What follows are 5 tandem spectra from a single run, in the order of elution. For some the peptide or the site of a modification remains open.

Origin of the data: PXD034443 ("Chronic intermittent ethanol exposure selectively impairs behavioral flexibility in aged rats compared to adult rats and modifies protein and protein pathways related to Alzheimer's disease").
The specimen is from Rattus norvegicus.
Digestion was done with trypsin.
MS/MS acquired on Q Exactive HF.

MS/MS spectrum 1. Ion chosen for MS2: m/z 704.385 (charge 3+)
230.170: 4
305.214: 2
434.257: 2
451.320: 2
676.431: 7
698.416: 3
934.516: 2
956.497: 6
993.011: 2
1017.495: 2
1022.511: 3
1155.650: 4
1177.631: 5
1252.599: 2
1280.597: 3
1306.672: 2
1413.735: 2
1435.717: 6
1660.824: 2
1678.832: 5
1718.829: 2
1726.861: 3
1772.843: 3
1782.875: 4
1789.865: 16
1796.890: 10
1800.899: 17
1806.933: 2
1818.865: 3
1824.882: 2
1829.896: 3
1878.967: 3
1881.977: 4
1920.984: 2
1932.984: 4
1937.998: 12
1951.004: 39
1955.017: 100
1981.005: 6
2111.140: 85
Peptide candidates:
#1 [+304.2071]-ESSK[+304.2071]DEEPQK[+304.2071] with a sodium ion in place of a proton (+21.982 Da) (unlocalised) [40%]
Fragment matches:
m/z 451.320: y1
m/z 676.431: y3
m/z 956.497: y5
m/z 434.257: b1
m/z 1155.650: b5
m/z 1306.672: b6
m/z 1435.717: b7
m/z 1660.824: b9
m/z 2111.140: p
m/z 305.214: intact tag

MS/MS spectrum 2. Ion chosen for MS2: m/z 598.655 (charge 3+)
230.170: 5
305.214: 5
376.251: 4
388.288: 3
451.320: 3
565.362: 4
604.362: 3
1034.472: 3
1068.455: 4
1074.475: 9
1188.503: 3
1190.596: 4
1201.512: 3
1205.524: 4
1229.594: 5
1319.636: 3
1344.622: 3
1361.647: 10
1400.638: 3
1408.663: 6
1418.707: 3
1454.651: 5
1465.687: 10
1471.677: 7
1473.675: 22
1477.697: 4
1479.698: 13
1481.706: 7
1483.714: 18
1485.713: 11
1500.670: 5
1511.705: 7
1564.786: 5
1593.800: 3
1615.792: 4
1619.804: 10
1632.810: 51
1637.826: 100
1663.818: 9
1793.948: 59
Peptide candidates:
#1 [+304.2071]-AVETTAQSDNK[+304.2071] + a sodium ion in place of a proton (+21.982 Da) (site open) [40%]
Fragment matches:
m/z 451.320: y1
m/z 565.362: y2
m/z 1190.596: y8
m/z 1319.636: y9
m/z 1418.707: y10
m/z 376.251: b1
m/z 604.362: b3
m/z 1229.594: b9
m/z 1793.948: p
m/z 305.214: intact tag

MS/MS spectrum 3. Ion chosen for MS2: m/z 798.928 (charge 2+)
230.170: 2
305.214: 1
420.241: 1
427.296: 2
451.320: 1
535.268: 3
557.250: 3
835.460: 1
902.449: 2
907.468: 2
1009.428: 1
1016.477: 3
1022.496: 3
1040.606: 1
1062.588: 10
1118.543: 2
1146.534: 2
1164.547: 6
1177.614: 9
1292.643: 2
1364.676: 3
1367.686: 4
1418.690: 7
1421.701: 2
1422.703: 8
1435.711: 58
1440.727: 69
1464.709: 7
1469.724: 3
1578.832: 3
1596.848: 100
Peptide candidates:
#1 [+304.2071]-DDVQGYAAK[+304.2071], carrying a sodium ion in place of a proton (+21.982 Da) at an undetermined site [40%]
Fragment matches:
m/z 451.320: y1
m/z 1040.606: y7
m/z 1177.614: y8
m/z 420.241: b1
m/z 557.250: b2
m/z 1146.534: b8
m/z 1118.543: a8
m/z 1596.848: p
m/z 305.214: intact tag

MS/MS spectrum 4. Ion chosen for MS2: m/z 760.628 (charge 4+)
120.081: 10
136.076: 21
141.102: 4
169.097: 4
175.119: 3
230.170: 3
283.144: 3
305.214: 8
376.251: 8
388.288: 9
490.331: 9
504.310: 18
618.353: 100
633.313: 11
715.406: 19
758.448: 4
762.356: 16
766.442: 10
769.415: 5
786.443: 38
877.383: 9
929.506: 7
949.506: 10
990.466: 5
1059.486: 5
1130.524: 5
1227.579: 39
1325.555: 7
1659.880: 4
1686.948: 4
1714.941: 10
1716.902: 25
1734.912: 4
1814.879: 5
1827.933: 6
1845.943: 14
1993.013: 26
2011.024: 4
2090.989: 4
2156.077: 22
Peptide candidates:
#1 [+304.2071]-AQNPAYFEGK[+304.2071]PAS[+79.9663]LDEGAMAGAR [98%]
Share of listed intensity explained: 93%
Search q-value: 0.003
Species: Rattus norvegicus
Fragment matches:
m/z 175.119: y1
m/z 633.313: y7
m/z 762.356: y8
m/z 877.383: y9
m/z 990.466: y10
m/z 1325.555: y13
m/z 1814.879: y15
m/z 2090.989: y17
m/z 376.251: b1
m/z 504.310: b2
m/z 618.353: b3
m/z 715.406: b4
m/z 786.443: b5
m/z 949.506: b6
m/z 1714.941: b10
m/z 1059.486: y11-H3PO4
m/z 1130.524: y12-H3PO4
m/z 1227.579: y13-H3PO4
m/z 1659.880: y14-H3PO4
m/z 1716.902: y15-H3PO4
m/z 1845.943: y16-H3PO4
m/z 1993.013: y17-H3PO4
m/z 2156.077: y18-H3PO4
m/z 769.415: b5-NH3
m/z 758.448: a5
m/z 1686.948: a10
m/z 141.102: int(PA-CO)
m/z 169.097: int(PA)
m/z 490.331: int(GK[+304.2071])
m/z 766.442: int(FEGK[+304.2071])
m/z 120.081: imm(F)
m/z 136.076: imm(Y)
m/z 305.214: intact tag

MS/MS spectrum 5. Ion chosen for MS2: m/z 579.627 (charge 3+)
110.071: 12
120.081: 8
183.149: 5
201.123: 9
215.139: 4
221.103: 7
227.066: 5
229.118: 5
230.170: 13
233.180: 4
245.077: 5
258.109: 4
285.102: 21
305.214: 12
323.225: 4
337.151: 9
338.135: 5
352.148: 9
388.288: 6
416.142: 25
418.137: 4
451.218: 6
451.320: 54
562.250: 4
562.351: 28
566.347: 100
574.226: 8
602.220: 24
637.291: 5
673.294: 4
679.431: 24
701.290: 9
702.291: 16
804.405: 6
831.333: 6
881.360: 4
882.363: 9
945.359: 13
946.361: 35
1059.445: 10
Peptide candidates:
#1 M[+15.9949]HMWVEDLLDK[+304.2071] [90%]
#2 MH[+15.9949]MWVEDLLDK[+304.2071] [5%]
The peaks do not settle the modification site.
Share of listed intensity explained: 64%
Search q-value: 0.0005
Species: Rattus norvegicus
Fragment matches for the leading candidate:
m/z 451.320: y1
m/z 566.347: y2
m/z 679.431: y3
m/z 285.102: b2
m/z 416.142: b3
m/z 602.220: b4
m/z 701.290: b5
m/z 945.359: b7
m/z 221.103: b2-CH4SO
m/z 637.291: b5-CH4SO
m/z 881.360: b7-CH4SO
m/z 574.226: a4
m/z 673.294: a5
m/z 201.123: int(VE-CO)
m/z 227.066: int(ED-H2O)
m/z 229.118: int(VE)
m/z 245.077: int(ED)
m/z 110.071: imm(H)
m/z 305.214: intact tag